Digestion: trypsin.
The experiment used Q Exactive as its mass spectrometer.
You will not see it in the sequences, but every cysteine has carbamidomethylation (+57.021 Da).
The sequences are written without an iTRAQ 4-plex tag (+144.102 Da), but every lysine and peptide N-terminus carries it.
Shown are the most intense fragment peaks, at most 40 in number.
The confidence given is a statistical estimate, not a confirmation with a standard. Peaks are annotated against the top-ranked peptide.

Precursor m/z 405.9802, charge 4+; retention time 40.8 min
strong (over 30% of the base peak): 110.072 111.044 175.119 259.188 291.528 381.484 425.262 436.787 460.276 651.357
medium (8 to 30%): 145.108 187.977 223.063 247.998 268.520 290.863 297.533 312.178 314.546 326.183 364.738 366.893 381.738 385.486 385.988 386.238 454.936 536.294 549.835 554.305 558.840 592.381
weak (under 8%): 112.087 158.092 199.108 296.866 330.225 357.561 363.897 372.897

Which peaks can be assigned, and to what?
y1 at 175.12, y2 at 312.18, y3 at 425.26, y4 at 554.31, y5 at 651.36, y5^2+ at 326.18, b3^3+ at 268.52, y1-17 at 158.09, y4-18 at 536.29, b4-98^2+ at 436.79, b6-98^2+ at 549.84, parent-98^4+ at 381.48, immonium H at 110.07, immonium R-17 at 112.09, tag ion at 145.11, parent-98^4+ isotope at 381.74

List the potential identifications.
* NKKS[Phospho]PEIHR: near certain, 99%